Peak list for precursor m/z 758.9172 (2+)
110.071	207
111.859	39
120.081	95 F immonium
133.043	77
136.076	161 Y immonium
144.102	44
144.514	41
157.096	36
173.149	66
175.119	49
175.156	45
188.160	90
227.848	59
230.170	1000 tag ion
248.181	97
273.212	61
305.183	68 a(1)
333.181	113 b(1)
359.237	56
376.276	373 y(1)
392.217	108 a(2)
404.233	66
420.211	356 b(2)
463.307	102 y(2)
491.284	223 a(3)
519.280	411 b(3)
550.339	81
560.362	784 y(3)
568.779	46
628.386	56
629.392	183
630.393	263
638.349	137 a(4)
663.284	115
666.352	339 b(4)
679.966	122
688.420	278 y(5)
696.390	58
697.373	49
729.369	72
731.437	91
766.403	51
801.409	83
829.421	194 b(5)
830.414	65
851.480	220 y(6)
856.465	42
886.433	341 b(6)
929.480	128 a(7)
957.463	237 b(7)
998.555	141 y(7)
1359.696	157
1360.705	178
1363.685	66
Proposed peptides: {"(tmt)-CSVFYGAPSK(tmt)": "very strong, 99%"}
Chemical formula: C64[13C]8H111N13[15N]2O18S
Share of listed intensity explained: 67%
Backbone bonds with an ion: 9 of 9
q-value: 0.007
Stretches of unproven order: none

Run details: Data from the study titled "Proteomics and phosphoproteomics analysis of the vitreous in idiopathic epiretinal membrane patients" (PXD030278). Biological source: Homo sapiens. Vitreous lysed with protease and phosphatase inhibitors, acetone-precipitated, trypsin-digested, TMT-labelled, high-pH RP fractionated into 9 fractions, IMAC phosphopeptide enrichment; nanoLC-MS/MS on Orbitrap Exploris 480 with FAIMS, DDA HCD. The proteins underwent trypsin digestion. Spectra were acquired by HCD fragmentation; the instrument was Orbitrap Exploris 480.